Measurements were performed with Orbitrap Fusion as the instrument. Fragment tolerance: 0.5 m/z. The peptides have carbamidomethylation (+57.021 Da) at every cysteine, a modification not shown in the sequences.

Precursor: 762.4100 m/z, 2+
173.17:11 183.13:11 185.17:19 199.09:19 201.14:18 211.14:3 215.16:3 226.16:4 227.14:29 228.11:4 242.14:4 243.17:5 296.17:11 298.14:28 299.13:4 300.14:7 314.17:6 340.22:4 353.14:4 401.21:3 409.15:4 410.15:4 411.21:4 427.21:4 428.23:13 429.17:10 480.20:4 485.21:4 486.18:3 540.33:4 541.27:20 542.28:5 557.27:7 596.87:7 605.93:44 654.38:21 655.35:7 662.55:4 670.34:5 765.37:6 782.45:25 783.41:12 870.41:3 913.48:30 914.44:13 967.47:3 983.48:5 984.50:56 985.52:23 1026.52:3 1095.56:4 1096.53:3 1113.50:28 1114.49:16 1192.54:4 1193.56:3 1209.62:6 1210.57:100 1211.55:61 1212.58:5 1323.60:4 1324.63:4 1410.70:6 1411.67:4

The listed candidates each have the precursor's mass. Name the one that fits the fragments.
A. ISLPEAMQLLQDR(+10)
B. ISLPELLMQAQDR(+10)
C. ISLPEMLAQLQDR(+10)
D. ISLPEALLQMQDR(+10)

The answer is A.

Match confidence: 99%
Peak assignments: 173.17 -> a2; 183.13 -> b2-H2O; 185.17 -> y1; 201.14 -> b2; 296.17 -> b3-H2O; 300.14 -> y2; 314.17 -> b3; 410.15 -> y3-H2O; 428.23 -> y3; 540.33 -> b5; 541.27 -> y4; 542.28 -> y4 isotope; 557.27 -> y9 2+; 605.93 -> y10 2+; 654.38 -> y5; 655.35 -> y5 isotope; 662.55 -> y11 2+; 765.37 -> y6-NH3; 782.45 -> y6; 783.41 -> y6 isotope; 870.41 -> b8; 913.48 -> y7; 914.44 -> y7 isotope; 967.47 -> y8-NH3; 983.48 -> b9; 984.50 -> y8; 985.52 -> y8 isotope; 1095.56 -> y9-H2O; 1113.50 -> y9; 1114.49 -> y9 isotope; 1192.54 -> y10-H2O; 1210.57 -> y10; 1211.55 -> y10 isotope; 1323.60 -> y11; 1324.63 -> y11 isotope; 1410.70 -> y12; 1411.67 -> y12 isotope